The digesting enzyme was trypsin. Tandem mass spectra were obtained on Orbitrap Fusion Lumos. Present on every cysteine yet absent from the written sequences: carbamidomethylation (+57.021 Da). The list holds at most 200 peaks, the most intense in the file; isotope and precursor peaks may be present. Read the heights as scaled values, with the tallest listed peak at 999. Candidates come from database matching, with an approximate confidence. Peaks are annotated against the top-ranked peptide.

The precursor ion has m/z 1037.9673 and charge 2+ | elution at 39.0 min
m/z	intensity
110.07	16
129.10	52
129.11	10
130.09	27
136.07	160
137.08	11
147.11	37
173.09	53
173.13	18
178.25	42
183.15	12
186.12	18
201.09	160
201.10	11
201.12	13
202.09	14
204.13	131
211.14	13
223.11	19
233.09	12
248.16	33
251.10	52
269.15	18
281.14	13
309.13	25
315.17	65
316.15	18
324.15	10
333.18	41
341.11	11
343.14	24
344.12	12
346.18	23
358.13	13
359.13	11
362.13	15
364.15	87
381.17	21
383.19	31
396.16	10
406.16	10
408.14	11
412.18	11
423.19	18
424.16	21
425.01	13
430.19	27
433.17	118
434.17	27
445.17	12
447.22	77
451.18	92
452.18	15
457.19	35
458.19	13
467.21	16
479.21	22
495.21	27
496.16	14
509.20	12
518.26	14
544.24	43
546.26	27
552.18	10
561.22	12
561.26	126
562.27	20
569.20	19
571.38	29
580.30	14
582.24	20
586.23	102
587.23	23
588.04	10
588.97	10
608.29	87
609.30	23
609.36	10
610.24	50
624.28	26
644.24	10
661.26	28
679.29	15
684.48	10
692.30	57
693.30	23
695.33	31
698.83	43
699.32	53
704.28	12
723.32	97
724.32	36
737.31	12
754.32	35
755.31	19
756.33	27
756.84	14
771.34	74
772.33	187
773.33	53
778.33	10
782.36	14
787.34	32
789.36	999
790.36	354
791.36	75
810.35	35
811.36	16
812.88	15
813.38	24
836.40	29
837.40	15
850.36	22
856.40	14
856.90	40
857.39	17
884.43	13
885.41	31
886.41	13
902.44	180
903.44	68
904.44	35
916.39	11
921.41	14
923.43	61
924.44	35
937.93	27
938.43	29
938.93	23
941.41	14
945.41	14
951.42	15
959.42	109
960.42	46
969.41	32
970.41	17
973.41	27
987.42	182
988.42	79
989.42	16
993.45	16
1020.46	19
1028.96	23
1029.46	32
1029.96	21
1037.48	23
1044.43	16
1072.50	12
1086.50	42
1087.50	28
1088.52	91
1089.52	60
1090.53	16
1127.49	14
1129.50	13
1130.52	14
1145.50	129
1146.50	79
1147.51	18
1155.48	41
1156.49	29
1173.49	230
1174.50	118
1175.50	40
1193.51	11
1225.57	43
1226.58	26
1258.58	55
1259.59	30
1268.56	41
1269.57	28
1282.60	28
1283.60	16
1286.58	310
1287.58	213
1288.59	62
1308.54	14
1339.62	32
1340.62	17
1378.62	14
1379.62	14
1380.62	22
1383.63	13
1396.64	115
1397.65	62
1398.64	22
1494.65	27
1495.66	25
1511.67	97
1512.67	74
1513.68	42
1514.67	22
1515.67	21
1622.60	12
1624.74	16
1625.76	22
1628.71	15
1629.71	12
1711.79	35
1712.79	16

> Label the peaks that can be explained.
110.07: immonium H | 129.10: y1-H2O | 130.09: y1-NH3 | 136.07: immonium Y | 137.08: immonium Y iso1 | 147.11: y1 | 173.09: a2 | 173.13: internal-SI-CO | 183.15: internal-LP-CO | 186.12: y2-H2O | 201.09: b2 | 201.12: internal-SI | 202.09: b2 iso1 | 204.13: y2 | 211.14: internal-LP | 223.11: internal-YS-CO | 233.09: internal-YS-H2O | 251.10: internal-YS | 309.13: internal-GGGH | 315.17: y3-H2O | 316.15: y3-NH3 | 324.15: internal-HW | 333.18: y3 | 343.14: internal-PMN | 358.13: internal-NNE | 364.15: b3 | 381.17: internal-GHW | 423.19: a4 | 430.19: y4-NH3 | 433.17: b4-H2O | 434.17: b4-H2O iso1 | 447.22: y4 | 451.18: b4 | 452.18: b4 iso1 | 457.19: internal-PMNN | 458.19: internal-PMNN iso1 | 479.21: internal-YSID | 544.24: y5-NH3 | 546.26: b5-H2O | 561.26: y5 | 562.27: y5 iso1 | 586.23: internal-PMNNE | 587.23: internal-PMNNE iso1 | 679.29: b6 | 692.30: y6 | 693.30: y6 iso1 | 698.83: y13++ | 699.32: y13++ iso1 | 756.33: y14++ | 756.84: y14++ iso1 | 771.34: y7-H2O | 772.33: y7-NH3 | 773.33: y7-NH3 iso1 | 789.36: y7 | 790.36: y7 iso1 | 791.36: y7 iso2 | 812.88: y15++ | 813.38: y15++ iso1 | 850.36: b9 | 856.40: y16++ | 884.43: y8-H2O | 885.41: y8-NH3 | 886.41: y8-NH3 iso1 | 902.44: y8 | 903.44: y8 iso1 | 904.44: y8 iso2 | 937.93: y17++ | 938.43: y17++ iso1 | 938.93: y17++ iso2 | 959.42: a10 | 960.42: a10 iso1 | 969.41: b10-H2O | 970.41: b10-H2O iso1 | 987.42: b10 | 988.42: b10 iso1 | 989.42: b10 iso2 | 993.45: y18-H2O++ | 1028.96: precursor-H2O++ | 1029.46: precursor-NH3++ | 1029.96: precursor-NH3++ iso1 | 1088.52: y9 | 1089.52: y9 iso1 | 1090.53: y9 iso2 | 1145.50: a11 | 1146.50: a11 iso1 | 1147.51: a11 iso2 | 1155.48: b11-H2O | 1156.49: b11-H2O iso1 | 1173.49: b11 | 1174.50: b11 iso1 | 1175.50: b11 iso2 | 1225.57: y10 | 1226.58: y10 iso1 | 1258.58: a12 | 1259.59: a12 iso1 | 1268.56: b12-H2O | 1269.57: b12-H2O iso1 | 1282.60: y11 | 1283.60: y11 iso1 | 1286.58: b12 | 1287.58: b12 iso1 | 1288.59: b12 iso2 | 1339.62: y12 | 1340.62: y12 iso1 | 1378.62: y13-H2O | 1379.62: y13-H2O iso1 | 1380.62: y13-H2O iso2 | 1383.63: b13 | 1396.64: y13 | 1397.65: y13 iso1 | 1398.64: y13 iso2 | 1494.65: y14-NH3 | 1495.66: y14-NH3 iso1 | 1511.67: y14 | 1512.67: y14 iso1 | 1513.68: y14 iso2 | 1514.67: y14 iso3 | 1624.74: y15 | 1625.76: y15 iso1 | 1628.71: b15 | 1629.71: b15 iso1 | 1711.79: y16 | 1712.79: y16 iso1

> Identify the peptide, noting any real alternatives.
#1 AEYSIDGGGHWLPMNNEGK: 99%

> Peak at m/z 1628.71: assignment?
Peak at m/z 1628.71, assigned b15: the first 15 residues (AEYSIDGGGHWLPMN), charge 1+.

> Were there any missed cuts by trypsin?
No.

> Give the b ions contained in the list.
b2, b3, b4, b6, b9, b10, b11, b12, b13 and b15.